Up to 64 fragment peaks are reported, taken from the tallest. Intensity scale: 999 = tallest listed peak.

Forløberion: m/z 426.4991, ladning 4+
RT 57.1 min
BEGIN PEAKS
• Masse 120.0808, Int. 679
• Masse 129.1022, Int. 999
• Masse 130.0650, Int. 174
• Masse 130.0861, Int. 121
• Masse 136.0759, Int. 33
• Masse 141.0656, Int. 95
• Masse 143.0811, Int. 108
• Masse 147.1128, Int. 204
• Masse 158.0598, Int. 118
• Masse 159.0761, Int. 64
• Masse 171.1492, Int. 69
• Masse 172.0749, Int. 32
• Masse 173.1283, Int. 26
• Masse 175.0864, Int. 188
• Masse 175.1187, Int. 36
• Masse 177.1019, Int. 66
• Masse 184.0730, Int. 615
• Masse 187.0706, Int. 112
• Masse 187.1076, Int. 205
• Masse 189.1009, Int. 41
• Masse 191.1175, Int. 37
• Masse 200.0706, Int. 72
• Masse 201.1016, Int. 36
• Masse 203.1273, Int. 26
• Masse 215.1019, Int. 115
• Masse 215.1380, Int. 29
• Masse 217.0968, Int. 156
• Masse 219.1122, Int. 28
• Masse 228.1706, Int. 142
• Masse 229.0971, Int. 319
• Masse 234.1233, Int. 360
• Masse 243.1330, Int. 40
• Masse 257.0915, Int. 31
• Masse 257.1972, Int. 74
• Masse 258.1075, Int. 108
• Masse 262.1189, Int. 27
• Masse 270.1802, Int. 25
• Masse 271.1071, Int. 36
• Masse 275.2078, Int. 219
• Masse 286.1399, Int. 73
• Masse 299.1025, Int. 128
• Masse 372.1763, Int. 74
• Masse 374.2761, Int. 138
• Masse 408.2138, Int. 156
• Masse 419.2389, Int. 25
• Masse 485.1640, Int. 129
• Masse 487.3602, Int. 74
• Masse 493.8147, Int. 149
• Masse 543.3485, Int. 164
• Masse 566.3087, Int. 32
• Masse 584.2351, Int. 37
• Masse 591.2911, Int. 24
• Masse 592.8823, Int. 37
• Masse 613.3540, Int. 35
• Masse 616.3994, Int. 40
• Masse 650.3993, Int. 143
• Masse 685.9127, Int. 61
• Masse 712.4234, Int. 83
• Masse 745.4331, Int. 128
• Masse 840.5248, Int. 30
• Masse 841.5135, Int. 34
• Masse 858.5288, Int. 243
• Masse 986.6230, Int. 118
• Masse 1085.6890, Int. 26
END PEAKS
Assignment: NFAADVVKLEEIVKK
Estimated confidence: 99%
Molecular formula: C78H131N19O23; Calculated mass: 1701.9665 Da; From protein: Transaldolase (PTTT1_LOCUS7228, A0A8J9X1Q8); Position in protein: 229-243; Precursor neutral mass: 1701.967 Da; Stretches of unproven order: N1-F2, L9-E10
Ion assignments: y1 (147.11); y2 (275.21); y3 (374.28); y4 (487.36); y5 (616.40); y7 (858.53); y8 (986.62); y8^2 (493.81); y9 (1085.69); y9^2 (543.35); y10^2 (592.88); y11^2 (650.40); y12^2 (685.91); b2 (262.12); y1-H2O (129.10); y1-NH3 (130.09); y2-H2O (257.20); y7-H2O (840.52); y13-H2O^2 (712.42); a2 (234.12); internal AAD (258.11); internal ADV (286.14); internal LEE (372.18); imm(F) (120.08)

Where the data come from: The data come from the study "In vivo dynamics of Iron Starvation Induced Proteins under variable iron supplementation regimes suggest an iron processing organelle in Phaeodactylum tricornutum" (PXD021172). Sample origin: Phaeodactylum tricornutum. Conditions of this sample: material: cells. The sample was digested using trypsin. Instrument used: Q Exactive Plus.